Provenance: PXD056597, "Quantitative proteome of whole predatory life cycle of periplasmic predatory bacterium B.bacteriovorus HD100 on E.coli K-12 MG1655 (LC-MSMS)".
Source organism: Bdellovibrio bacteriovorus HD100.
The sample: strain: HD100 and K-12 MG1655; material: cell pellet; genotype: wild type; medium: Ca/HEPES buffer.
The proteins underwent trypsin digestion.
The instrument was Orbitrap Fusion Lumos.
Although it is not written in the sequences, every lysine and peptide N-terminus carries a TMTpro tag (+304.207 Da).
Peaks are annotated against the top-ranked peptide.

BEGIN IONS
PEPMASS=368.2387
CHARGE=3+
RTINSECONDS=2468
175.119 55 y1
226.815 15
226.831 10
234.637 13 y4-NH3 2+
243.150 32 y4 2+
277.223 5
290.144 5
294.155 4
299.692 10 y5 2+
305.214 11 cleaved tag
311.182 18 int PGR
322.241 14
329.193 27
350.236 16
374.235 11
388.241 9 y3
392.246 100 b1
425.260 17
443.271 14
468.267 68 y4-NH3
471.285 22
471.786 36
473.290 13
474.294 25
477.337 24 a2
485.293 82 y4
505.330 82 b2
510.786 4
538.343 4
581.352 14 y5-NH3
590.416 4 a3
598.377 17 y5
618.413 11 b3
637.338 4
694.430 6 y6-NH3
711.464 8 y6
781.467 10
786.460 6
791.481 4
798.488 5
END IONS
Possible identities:
1. SILPGRR - almost certain
Modified residues: only the fixed ones
Calculated monoisotopic mass: 1101.6943 Da
Error: -0.0 ppm
Share of listed intensity explained: 68%
Cleavages seen: 5 of 6
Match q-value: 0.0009
From protein: Uncharacterized protein (Bd2680, Q6MJT8)
Position in protein: 1147-1153
Species: Bdellovibrio bacteriovorus
Precursor neutral mass: 1101.694 Da
Residues whose order the peaks leave open: G5-R6